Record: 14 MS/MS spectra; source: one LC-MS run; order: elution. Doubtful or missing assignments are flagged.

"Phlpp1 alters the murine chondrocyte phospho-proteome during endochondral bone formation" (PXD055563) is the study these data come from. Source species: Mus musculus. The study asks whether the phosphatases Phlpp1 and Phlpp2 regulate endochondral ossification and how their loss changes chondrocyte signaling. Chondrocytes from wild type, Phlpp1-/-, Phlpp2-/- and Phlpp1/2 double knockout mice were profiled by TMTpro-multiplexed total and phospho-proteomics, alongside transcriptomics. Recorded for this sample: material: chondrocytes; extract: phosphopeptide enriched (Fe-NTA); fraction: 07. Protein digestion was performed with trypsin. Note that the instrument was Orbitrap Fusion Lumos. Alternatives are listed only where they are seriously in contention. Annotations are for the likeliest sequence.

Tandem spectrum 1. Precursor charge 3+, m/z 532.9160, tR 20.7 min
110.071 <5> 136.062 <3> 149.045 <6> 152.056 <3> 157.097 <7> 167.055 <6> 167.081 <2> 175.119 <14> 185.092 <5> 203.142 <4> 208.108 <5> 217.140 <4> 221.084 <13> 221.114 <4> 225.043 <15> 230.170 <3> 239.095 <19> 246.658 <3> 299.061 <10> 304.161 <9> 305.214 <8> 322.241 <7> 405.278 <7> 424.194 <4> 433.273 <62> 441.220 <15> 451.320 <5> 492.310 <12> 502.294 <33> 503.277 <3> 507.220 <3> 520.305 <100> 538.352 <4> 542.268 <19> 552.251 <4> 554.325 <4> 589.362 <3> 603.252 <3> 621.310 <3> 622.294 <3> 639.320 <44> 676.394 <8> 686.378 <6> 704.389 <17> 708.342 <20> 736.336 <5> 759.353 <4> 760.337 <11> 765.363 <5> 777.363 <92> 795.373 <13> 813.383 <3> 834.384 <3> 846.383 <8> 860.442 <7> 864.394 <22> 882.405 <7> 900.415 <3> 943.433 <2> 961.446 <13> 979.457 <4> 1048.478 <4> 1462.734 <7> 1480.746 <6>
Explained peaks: y1 +R at 175.119, y2 +E at 304.161, y3 +H at 441.220, y3²⁺ at 221.114, y4 +T at 542.268, y5 +P at 639.320, b1 +(+304.21)-Q at 433.273, b2 +S at 520.305, b4 +PS at 704.389, y3-NH3 at 424.194, y5-H2O at 621.310, y5-NH3 at 622.294, y6-H3PO4 at 708.342, y7-H3PO4 at 795.373, y8-H3PO4 at 882.405, y9-H3PO4 at 979.457, b2-H2O at 502.294, b2-NH3 at 503.277, b4-H2O at 686.378, b6-H3PO4 at 860.442, a1 at 405.278, a2 at 492.310, a3 at 589.362, a4 at 676.394, int(SP-CO) at 157.097, int(SP-H2O) at 167.081, int(SP) at 185.092, imm H at 110.071, tag ion at 305.214
Candidate: (+304.21)-QSPSSS(+79.97)PTHER
Confidence: 0.98

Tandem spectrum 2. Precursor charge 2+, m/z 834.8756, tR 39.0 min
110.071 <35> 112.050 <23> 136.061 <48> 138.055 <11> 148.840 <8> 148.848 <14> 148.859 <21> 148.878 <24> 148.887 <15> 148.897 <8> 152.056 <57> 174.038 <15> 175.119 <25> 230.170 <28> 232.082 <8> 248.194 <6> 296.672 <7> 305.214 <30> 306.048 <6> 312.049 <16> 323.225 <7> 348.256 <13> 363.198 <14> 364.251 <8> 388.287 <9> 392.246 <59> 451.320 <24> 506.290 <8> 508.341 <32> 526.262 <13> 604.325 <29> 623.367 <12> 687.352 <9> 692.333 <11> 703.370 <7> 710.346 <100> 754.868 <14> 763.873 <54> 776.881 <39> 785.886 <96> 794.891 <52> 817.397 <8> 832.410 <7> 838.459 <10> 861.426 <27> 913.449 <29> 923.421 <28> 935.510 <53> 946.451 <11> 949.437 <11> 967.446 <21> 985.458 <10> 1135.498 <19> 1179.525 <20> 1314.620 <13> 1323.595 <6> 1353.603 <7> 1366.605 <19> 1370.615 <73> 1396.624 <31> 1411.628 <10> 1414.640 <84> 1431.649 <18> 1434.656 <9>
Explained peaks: y1 +R at 175.119, y3 +ST at 363.198, y4 +Y at 526.262, y6 +PS at 710.346, b1 +(+304.21)-S at 392.246, b3 +PD at 604.325, y6-H2O at 692.333, y9-H3PO4 at 967.446, y11-H3PO4 at 1179.525, b6-H3PO4 at 861.426, a1 at 364.251, prec-H3PO4²⁺ at 785.886, tag ion at 305.214
Candidate: (+304.21)-SPDSTS(+79.97)PSYSTR
Confidence: 0.65
Alternatives: (+304.21)-SPDS(+79.97)TSPSYSTR (prob. 0.20); (+304.21)-SPDST(+79.97)SPSYSTR (prob. 0.10)
The doubt is over which residue is modified.

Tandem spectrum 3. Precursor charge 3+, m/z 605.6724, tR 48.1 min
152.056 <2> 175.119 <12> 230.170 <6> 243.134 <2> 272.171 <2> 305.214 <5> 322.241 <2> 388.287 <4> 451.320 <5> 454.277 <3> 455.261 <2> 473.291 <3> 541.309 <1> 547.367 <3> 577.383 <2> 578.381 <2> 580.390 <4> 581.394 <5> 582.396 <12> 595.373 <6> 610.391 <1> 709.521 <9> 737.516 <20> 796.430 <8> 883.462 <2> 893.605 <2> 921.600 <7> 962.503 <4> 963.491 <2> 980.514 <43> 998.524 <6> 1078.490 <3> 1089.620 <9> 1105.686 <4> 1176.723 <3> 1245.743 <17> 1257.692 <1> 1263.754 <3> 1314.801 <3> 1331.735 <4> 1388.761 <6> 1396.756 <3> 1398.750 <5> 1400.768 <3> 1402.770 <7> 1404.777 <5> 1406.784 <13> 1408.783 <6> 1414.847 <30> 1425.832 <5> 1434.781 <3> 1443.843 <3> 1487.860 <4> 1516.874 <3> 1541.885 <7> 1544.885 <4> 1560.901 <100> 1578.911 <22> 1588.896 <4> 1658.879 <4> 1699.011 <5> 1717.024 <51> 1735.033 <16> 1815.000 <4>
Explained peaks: y1 +R at 175.119, y10 at 1078.490, b1 +(+304.21)-K(+304.21) at 737.516, b3 +PS at 921.600, b5 +PS at 1105.686, b6 +A at 1176.723, y4-H2O at 454.277, y4-NH3 at 455.261, y5-H3PO4 at 541.309, y8-H3PO4 at 796.430, y9-H3PO4 at 883.462, y10-H3PO4 at 980.514, b7-H3PO4 at 1245.743, b9-H3PO4 at 1443.843, a1 at 709.521, a3 at 893.605, prec at 1815.000, tag ion at 305.214
Candidate: (+304.21)-K(+304.21)PSPSAS(+79.97)PTVR
Confidence: 0.95

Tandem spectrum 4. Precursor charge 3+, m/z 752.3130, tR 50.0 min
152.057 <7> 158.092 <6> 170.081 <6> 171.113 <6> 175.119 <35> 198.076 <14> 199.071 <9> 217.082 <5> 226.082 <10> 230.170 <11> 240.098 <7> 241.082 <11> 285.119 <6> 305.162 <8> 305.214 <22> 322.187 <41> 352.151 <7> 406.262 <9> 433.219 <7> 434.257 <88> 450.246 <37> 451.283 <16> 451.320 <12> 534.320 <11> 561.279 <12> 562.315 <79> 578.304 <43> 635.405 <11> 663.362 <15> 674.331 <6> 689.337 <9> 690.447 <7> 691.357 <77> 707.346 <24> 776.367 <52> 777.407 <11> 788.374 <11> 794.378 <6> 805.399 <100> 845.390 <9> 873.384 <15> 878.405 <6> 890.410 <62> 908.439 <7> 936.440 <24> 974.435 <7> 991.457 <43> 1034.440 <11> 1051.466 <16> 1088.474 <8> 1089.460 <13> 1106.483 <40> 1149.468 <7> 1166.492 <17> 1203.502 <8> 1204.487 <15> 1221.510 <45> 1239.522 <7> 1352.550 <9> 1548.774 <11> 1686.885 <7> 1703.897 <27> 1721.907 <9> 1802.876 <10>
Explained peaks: y1 +R at 175.119, y2 +F at 322.187, y3 +Q at 450.246, y4 +Q at 578.304, y5 +E at 707.346, b1 +(+304.21)-E at 434.257, b2 +Q at 562.315, b3 +E at 691.357, b4 +N at 805.399, b5 +M at 936.440, b6 +D at 1051.466, b7 +D at 1166.492, y1-NH3 at 158.092, y2-NH3 at 305.162, y3-NH3 at 433.219, y4-NH3 at 561.279, y5-H2O at 689.337, y6-H3PO4 at 776.367, y7-H3PO4 at 890.410, y8-H3PO4 at 991.457, y9-H3PO4 at 1106.483, y10-H3PO4 at 1221.510, y11-H3PO4 at 1352.550, b3-NH3 at 674.331, b4-NH3 at 788.374, b6-NH3 at 1034.440, b7-NH3 at 1149.468, a1 at 406.262, a2 at 534.320, a3 at 663.362, a4 at 777.407, int(DT-H2O) at 199.071, int(DT) at 217.082, tag ion at 305.214
Candidate: (+304.21)-EQENMDDTNS(+79.97)EQQFR
Confidence: 0.98

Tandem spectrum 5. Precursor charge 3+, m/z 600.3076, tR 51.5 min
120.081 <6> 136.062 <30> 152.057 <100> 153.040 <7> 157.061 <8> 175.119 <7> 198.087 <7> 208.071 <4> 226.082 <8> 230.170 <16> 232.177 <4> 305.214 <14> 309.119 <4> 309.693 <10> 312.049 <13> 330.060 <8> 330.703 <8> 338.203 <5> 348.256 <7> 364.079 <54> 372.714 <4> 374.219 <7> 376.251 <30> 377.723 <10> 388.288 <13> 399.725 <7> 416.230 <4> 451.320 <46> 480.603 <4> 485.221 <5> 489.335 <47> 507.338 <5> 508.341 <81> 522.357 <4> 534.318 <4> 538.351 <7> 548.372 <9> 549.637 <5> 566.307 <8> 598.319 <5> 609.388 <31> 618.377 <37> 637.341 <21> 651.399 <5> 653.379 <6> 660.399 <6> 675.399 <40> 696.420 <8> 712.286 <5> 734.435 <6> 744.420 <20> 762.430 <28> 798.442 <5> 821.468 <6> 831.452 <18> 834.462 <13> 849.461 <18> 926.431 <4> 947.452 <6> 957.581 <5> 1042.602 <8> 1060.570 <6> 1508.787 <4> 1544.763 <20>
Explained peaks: y1 +K(+304.21) at 451.320, y2 +G at 508.341, y3 +T at 609.388, y4 +S at 696.420, b1 +(+304.21)-A at 376.251, b2 +I at 489.335, b3 +E at 618.377, b4 +G at 675.399, b5 +S at 762.430, b6 +S at 849.461, b5-H2O at 744.420, b6-H2O at 831.452, a1 at 348.256, a5 at 734.435, a6 at 821.468, tag ion at 305.214
Candidate: (+304.21)-AIEGSSSS(+79.97)STGK(+304.21)
Confidence: 0.65
Alternatives: (+304.21)-AIEGSSS(+79.97)SSTGK(+304.21) (prob. 0.30)
The doubt is over which residue is modified.

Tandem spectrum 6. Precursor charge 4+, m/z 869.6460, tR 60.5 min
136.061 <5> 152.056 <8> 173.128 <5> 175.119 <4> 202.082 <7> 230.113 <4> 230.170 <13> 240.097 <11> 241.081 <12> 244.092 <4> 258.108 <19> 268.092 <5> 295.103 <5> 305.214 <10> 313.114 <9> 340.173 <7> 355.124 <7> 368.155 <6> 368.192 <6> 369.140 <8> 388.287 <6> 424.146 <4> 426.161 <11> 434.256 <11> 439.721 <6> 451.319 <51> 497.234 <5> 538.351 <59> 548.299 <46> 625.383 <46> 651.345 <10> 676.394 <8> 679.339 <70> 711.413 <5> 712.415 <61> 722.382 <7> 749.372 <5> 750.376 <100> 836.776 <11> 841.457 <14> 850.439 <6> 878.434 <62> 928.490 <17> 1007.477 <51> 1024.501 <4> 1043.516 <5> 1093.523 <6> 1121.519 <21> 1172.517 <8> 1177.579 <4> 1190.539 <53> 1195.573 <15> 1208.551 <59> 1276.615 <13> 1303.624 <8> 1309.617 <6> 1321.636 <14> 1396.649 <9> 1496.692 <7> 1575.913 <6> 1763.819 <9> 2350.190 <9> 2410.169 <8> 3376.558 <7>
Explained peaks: y1 +K(+304.21) at 451.319, y2 +S at 538.351, y3 +S at 625.383, y4 +S at 712.415, y5 +E at 841.457, y6 +S at 928.490, y7 +D at 1043.516, b1 +(+304.21)-E at 434.256, b2 +N at 548.299, b3 +M at 679.339, b4 +A at 750.376, b5 +Q at 878.434, b6 +E at 1007.477, b7 +N at 1121.519, b8 +S at 1208.551, b9 +I at 1321.636, b13 at 1763.819, b8-H2O at 1190.539, b9-H2O at 1303.624, a3 at 651.345, a4 at 722.382, a5 at 850.439, a7 at 1093.523, int(NS) at 202.082, int(QE-CO) at 230.113, int(QE-H2O) at 240.097, int(EN) at 244.092, int(QE) at 258.108, tag ion at 305.214
Candidate: (+304.21)-ENMAQENSIQEQGVTS(+79.97)NTSDSESSSK(+304.21)
Confidence: 0.35
Alternatives: (+304.21)-ENMAQENSIQEQGVTSNTS(+79.97)DSESSSK(+304.21) (prob. 0.25); (+304.21)-ENMAQENSIQEQGVT(+79.97)SNTSDSESSSK(+304.21) (prob. 0.20); (+304.21)-ENMAQENSIQEQGVTSNT(+79.97)SDSESSSK(+304.21) (prob. 0.15)
The doubt is over which residue is modified.

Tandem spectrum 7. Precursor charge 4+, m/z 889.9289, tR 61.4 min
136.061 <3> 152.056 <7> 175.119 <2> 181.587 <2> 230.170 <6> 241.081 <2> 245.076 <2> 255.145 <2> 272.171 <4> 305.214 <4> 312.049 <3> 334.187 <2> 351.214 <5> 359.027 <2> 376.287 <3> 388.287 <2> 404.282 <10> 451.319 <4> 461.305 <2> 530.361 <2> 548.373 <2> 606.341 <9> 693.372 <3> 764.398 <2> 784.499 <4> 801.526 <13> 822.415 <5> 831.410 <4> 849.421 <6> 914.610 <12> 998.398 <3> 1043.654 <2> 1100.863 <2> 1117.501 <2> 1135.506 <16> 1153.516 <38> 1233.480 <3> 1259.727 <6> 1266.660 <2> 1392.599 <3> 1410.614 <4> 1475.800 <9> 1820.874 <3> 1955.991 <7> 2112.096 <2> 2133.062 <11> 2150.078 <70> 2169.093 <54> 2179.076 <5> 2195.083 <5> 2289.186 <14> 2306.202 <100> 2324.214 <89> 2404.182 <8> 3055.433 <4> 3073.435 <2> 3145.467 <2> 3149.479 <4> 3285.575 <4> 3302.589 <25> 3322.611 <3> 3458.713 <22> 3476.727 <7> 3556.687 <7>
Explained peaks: y1 +R at 175.119, y2 +P at 272.171, y4 +PK(+304.21) at 801.526, y5 +L at 914.610, y6 +E at 1043.654, y8 +SE at 1259.727, y10 +SE at 1475.800, y18 at 2404.182, b1 +(+304.21)-V at 404.282, b3 +SD at 606.341, b4 +S at 693.372, b5 +E at 822.415, b8 +SED at 1153.516, y2-NH3 at 255.145, y4-NH3 at 784.499, y15-H3PO4 at 1955.991, y16-H3PO4 at 2112.096, y18-H3PO4 at 2306.202, y25-H3PO4 at 3055.433, b8-H2O at 1135.506, a1 at 376.287, prec at 3556.687, int(PPR) at 351.214, tag ion at 305.214
Candidate: (+304.21)-VSDSESEDPPRPQAS(+79.97)DSESEELPK(+304.21)PR
Confidence: 0.85
Alternatives: (+304.21)-VSDSES(+79.97)EDPPRPQASDSESEELPK(+304.21)PR (prob. 0.10)
The doubt is over which residue is modified.

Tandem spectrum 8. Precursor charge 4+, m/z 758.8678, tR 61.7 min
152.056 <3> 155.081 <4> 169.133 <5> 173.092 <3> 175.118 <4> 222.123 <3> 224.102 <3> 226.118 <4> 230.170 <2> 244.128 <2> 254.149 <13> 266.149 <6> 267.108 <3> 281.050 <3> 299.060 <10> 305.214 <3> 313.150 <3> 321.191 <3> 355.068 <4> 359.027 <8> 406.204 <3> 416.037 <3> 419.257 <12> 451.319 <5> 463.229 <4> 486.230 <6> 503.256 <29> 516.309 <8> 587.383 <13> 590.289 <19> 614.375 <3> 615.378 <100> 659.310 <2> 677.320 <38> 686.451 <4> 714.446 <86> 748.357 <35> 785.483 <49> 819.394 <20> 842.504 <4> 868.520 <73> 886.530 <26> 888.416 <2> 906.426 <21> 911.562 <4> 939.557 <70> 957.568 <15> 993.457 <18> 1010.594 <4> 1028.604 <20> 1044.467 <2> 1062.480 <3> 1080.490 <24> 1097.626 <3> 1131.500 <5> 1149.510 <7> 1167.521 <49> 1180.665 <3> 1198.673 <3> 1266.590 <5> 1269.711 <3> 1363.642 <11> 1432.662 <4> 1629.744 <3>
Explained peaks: y1 +R at 175.118, y4 +SSG at 406.204, y5 +P at 503.256, y6 +S at 590.289, y7 +S at 677.320, y8 +A at 748.357, y9 +A at 819.394, y10 +S at 906.426, y11 +S at 993.457, y12 +S at 1080.490, y13 +S at 1167.521, y14 +V at 1266.590, y15 +P at 1363.642, b2 +(+304.21)-GG at 419.257, b3 +P at 516.309, b4 +V at 615.378, b5 +V at 714.446, b6 +A at 785.483, b7 +T at 886.530, b8 +A at 957.568, b9 +A at 1028.604, y5-NH3 at 486.230, y7-H2O at 659.310, y10-H2O at 888.416, y12-H2O at 1062.480, y13-H2O at 1149.510, y16-H3PO4 at 1432.662, b7-H2O at 868.520, b8-H2O at 939.557, b9-H2O at 1010.594, b10-H2O at 1097.626, b11-H2O at 1198.673, b12-H2O at 1269.711, a4 at 587.383, a5 at 686.451, int(GP) at 155.081, int(AT) at 173.092, int(ATA-H2O) at 226.118, int(ATA) at 244.128, int(GPV) at 254.149, tag ion at 305.214
Candidate: (+304.21)-GGPVVATAASTAGGTS(+79.97)PVSSSSAASSPSSGR
Confidence: 0.65
Alternatives: (+304.21)-GGPVVATAAS(+79.97)TAGGTSPVSSSSAASSPSSGR (prob. 0.20); (+304.21)-GGPVVATAAST(+79.97)AGGTSPVSSSSAASSPSSGR (prob. 0.10)
The doubt is over which residue is modified.

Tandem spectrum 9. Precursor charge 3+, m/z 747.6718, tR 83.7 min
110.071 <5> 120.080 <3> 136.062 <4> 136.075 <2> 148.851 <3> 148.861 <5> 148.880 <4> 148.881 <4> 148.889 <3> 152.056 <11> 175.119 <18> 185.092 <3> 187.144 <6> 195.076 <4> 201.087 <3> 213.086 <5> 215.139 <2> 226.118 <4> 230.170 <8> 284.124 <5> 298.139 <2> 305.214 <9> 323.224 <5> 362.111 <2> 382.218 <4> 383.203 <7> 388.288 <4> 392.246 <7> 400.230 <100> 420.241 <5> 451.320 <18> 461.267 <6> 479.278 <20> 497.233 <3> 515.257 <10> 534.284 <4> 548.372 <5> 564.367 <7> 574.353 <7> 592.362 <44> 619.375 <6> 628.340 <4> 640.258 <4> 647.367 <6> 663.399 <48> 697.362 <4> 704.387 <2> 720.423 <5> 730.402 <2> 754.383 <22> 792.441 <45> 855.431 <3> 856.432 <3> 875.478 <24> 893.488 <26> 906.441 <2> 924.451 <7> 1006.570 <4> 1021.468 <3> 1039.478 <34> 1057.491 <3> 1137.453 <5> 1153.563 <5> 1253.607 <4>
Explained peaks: y1 +R at 175.119, y3 +PQ at 400.230, y4 +D at 515.257, y5 +L at 628.340, b1 +(+304.21)-S at 392.246, b2 +S at 479.278, b3 +L at 592.362, b4 +A at 663.399, b5 +E at 792.441, b6 +T at 893.488, b7 +L at 1006.570, y3-H2O at 382.218, y3-NH3 at 383.203, y6-H3PO4 at 697.362, y7-H3PO4 at 754.383, y8-H3PO4 at 855.431, y10-H3PO4 at 1137.453, b2-H2O at 461.267, b3-H2O at 574.353, b6-H2O at 875.478, a3 at 564.367, int(DP-CO) at 185.092, int(TL-CO) at 187.144, int(AE) at 201.087, int(DP) at 213.086, int(TL) at 215.139, int(PQ) at 226.118, tag ion at 305.214, y8-H3PO4 iso1 at 856.432
Candidate: (+304.21)-SSLAETLDS(+79.97)TGS(+79.97)LDPQR
Confidence: 0.95

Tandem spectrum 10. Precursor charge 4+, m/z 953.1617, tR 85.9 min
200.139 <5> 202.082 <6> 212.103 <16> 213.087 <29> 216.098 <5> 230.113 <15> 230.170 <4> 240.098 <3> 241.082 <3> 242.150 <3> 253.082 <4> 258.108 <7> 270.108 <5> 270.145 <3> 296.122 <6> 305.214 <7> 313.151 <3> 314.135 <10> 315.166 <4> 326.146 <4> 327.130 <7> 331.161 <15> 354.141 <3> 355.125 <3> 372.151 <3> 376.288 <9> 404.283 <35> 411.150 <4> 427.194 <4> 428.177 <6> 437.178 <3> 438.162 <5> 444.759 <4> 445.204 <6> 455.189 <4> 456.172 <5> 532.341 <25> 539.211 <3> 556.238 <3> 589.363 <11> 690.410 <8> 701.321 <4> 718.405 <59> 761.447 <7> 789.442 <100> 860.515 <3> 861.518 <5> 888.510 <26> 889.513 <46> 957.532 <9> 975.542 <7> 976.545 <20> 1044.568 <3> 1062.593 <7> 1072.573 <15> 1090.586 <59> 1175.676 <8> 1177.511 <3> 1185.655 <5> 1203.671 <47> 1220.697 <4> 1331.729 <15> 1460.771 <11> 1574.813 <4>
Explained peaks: y6 at 701.321, y10 at 1177.511, b2 +(+304.21)-NL at 532.341, tag ion at 305.214
Candidate: (+304.21)-NLNNS(+79.97)NLFSPVNHDSEDLAS(+79.97)PSEYPENGER
Confidence: 0.25
Alternatives: (+304.21)-NLNNSNLFS(+79.97)PVNHDSEDLAS(+79.97)PSEYPENGER (prob. 0.20); (+304.21)-NLNNS(+79.97)NLFS(+79.97)PVNHDSEDLASPSEYPENGER (prob. 0.10)
The doubt is over which residue is modified.

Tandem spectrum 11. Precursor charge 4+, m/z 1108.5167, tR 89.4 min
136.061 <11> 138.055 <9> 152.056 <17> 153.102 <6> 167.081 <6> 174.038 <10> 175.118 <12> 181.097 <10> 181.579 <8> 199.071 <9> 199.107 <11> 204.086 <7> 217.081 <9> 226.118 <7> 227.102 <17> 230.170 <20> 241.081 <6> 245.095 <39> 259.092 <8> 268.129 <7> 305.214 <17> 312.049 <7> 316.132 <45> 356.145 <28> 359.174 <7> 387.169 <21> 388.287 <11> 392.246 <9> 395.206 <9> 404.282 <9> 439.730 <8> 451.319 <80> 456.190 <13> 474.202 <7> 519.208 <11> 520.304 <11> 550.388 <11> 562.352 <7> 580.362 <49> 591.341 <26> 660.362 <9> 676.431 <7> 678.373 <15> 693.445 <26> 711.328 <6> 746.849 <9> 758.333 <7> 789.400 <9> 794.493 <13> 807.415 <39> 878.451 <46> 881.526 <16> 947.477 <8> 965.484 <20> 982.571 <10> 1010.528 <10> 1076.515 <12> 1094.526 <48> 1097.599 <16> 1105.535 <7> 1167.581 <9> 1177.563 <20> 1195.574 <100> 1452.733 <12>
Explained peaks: y1 +K(+304.21) at 451.319, y2 +E at 580.362, y3 +L at 693.445, y4 +T at 794.493, y5 +S at 881.526, y6 +T at 982.571, y7 +D at 1097.599, y10 +PEE at 1452.733, b1 +(+304.21)-S at 392.246, b2 +Q at 520.304, b3 +A at 591.341, b4 +S at 678.373, b5 +E at 807.415, b6 +A at 878.451, b7 +S at 965.484, b8 +E at 1094.526, b9 +T at 1195.574, y2-H2O at 562.352, y17-H3PO4²⁺ at 1105.535, b4-H2O at 660.362, b5-H2O at 789.400, b7-H2O at 947.477, b8-H2O at 1076.515, b9-H2O at 1177.563, a9 at 1167.581, int(TP-H2O) at 181.097, int(SE-H2O) at 199.071, int(TP) at 199.107, int(SE) at 217.081, int(PE) at 227.102, int(EE-H2O) at 241.081, int(PM(+15.99)) at 245.095, int(EE) at 259.092, int(PM(+15.99)A) at 316.132, int(PEE) at 356.145, int(PM(+15.99)AA) at 387.169, int(PM(+15.99)AAS) at 474.202, int(PEEY) at 519.208, tag ion at 305.214
Candidate: (+304.21)-SQASEASETPM(+15.99)AASVAPSTPEEYLS(+79.97)GPEEDTSTLEK(+304.21)
Confidence: 0.30
Alternatives: (+304.21)-SQASEASETPM(+15.99)AASVAPST(+79.97)PEEYLSGPEEDTSTLEK(+304.21) (prob. 0.25); (+304.21)-SQASEASETPM(+15.99)AAS(+79.97)VAPSTPEEYLSGPEEDTSTLEK(+304.21) (prob. 0.15); (+304.21)-SQASEASET(+79.97)PM(+15.99)AASVAPSTPEEYLSGPEEDTSTLEK(+304.21) (prob. 0.10)
The doubt is over which residue is modified.

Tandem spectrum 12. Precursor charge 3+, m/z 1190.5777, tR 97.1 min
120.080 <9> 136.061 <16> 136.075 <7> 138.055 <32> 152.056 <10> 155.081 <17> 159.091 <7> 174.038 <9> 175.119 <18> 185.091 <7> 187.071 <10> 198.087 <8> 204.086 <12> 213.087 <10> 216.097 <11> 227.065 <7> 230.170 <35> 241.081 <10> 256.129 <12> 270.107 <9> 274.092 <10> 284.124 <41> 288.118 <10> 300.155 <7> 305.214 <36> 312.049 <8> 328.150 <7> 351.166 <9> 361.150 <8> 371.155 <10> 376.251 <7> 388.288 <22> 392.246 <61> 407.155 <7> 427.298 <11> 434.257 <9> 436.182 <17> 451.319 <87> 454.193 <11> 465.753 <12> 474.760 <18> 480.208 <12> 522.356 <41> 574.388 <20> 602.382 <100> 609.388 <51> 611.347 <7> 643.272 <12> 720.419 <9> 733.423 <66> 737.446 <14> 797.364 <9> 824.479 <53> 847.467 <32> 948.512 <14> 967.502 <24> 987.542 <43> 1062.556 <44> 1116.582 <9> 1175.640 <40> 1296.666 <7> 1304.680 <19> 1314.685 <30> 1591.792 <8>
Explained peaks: y1 +K(+304.21) at 451.319, y2 +A at 522.356, y3 +S at 609.388, y4 +Q at 737.446, y5 +S at 824.479, y6 +Y at 987.542, y7 +E at 1116.582, y9 +PT at 1314.685, b1 +(+304.21)-S at 392.246, b3 +PI at 602.382, b4 +M at 733.423, b5 +N at 847.467, b6 +T at 948.512, b7 +N at 1062.556, b8 +L at 1175.640, b9 +E at 1304.680, b12 +TGE at 1591.792, y4-NH3 at 720.419, y9-H2O at 1296.666, a3 at 574.388, int(PG) at 155.081, int(GE) at 187.071, int(NT-H2O) at 198.087, int(NT) at 216.097, int(ETG-H2O) at 270.107, int(PGE) at 284.124, int(ETG) at 288.118, int(GEL) at 300.155, int(PTE) at 328.150, int(PGES) at 371.155, imm Y at 136.075, tag ion at 305.214
Candidate: (+304.21)-SPIMNTNLETGELPGEST(+79.97)PTEYSQSAK(+304.21)
Confidence: 0.65
Alternatives: (+304.21)-SPIMNTNLETGELPGES(+79.97)TPTEYSQSAK(+304.21) (prob. 0.30)
The doubt is over which residue is modified.

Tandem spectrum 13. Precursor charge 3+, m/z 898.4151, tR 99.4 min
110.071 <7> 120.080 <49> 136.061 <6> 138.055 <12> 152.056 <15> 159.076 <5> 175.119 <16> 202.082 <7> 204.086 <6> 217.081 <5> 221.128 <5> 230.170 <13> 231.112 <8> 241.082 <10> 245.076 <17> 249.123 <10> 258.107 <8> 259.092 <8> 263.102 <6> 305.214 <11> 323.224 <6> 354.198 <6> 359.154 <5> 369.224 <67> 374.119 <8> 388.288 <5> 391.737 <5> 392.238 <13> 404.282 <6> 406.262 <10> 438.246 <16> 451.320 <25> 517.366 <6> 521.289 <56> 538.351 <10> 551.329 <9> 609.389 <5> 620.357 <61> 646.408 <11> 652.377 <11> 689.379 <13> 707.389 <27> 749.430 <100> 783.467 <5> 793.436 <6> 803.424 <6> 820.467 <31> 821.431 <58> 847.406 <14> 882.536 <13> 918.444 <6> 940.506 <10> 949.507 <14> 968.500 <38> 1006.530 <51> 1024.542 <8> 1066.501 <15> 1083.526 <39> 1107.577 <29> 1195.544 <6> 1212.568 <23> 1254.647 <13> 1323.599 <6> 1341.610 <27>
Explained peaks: y1 +R at 175.119, y3 +PP at 369.224, y7 at 847.406, y8 +A at 918.444, b1 +(+304.21)-T at 406.262, b2 +D at 521.289, b3 +V at 620.357, b4 +S at 707.389, b5 +N at 821.431, b6 +F at 968.500, b7 +D at 1083.526, b8 +E at 1212.568, b9 +E at 1341.610, y4-H3PO4 at 438.246, y5-H3PO4 at 551.329, y6-H3PO4 at 652.377, y7-H3PO4 at 749.430, y8-H3PO4 at 820.467, y9-H3PO4 at 949.507, y10-H3PO4 at 1006.530, y11-H3PO4 at 1107.577, y12-H3PO4 at 1254.647, b4-H2O at 689.379, b5-H2O at 803.424, b7-NH3 at 1066.501, b8-NH3 at 1195.544, b9-H2O at 1323.599, a5 at 793.436, a6 at 940.506, int(TG) at 159.076, int(SN) at 202.082, int(DE-CO) at 217.081, int(FT-CO) at 221.128, int(FT-H2O) at 231.112, int(EE-H2O) at 241.082, int(DE) at 245.076, int(FT) at 249.123, int(GEA) at 258.107, int(EE) at 259.092, int(FD) at 263.102, int(TGEA) at 359.154, int(DEE) at 374.119, imm F at 120.080, tag ion at 305.214
Candidate: (+304.21)-TDVSNFDEEFTGEAPTLS(+79.97)PPR
Confidence: 0.99

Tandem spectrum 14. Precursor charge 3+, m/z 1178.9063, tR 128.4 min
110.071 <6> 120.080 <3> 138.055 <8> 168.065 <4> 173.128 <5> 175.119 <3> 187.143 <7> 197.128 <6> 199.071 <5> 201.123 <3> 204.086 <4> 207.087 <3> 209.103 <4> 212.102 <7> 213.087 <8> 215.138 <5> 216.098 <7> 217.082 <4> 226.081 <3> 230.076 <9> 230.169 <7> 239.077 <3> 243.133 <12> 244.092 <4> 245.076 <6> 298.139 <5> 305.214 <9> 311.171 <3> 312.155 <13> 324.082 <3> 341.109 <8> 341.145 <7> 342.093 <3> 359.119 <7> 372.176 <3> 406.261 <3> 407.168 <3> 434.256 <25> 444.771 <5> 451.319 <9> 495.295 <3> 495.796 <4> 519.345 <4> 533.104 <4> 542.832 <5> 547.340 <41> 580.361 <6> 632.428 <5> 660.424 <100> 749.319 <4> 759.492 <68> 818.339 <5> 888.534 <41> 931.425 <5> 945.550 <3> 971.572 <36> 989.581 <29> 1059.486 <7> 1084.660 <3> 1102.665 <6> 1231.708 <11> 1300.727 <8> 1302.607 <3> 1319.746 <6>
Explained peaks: b1 +(+304.21)-E at 434.256, b2 +L at 547.340, b3 +L at 660.424, b4 +V at 759.492, b5 +E at 888.534, b6 +T at 989.581, b7 +L at 1102.665, b8 +E at 1231.708, y2-H2O at 243.133, b6-H2O at 971.572, b7-H2O at 1084.660, b9-H2O at 1300.727, a1 at 406.261, a2 at 519.345, a3 at 632.428, int(SL-CO) at 173.128, int(TL-CO) at 187.143, int(TL-H2O) at 197.128, int(ES-H2O) at 199.071, int(SL) at 201.123, int(AH) at 209.103, int(PN) at 212.102, int(TL) at 215.138, int(NT) at 216.098, int(ES) at 217.082, int(NE-H2O) at 226.081, int(ND) at 230.076, int(NE) at 244.092, int(DE) at 245.076, int(END-H2O) at 341.109, int(PNE) at 341.145, int(END) at 359.119, imm H at 110.071, tag ion at 305.214
Candidate: (+304.21)-ELLVETLESLNTPNEAEAHS(+79.97)IQLENDEI
Confidence: 0.40
Alternatives: (+304.21)-ELLVETLESLNT(+79.97)PNEAEAHSIQLENDEI (prob. 0.35); (+304.21)-ELLVETLES(+79.97)LNTPNEAEAHSIQLENDEI (prob. 0.15)
The doubt is over which residue is modified.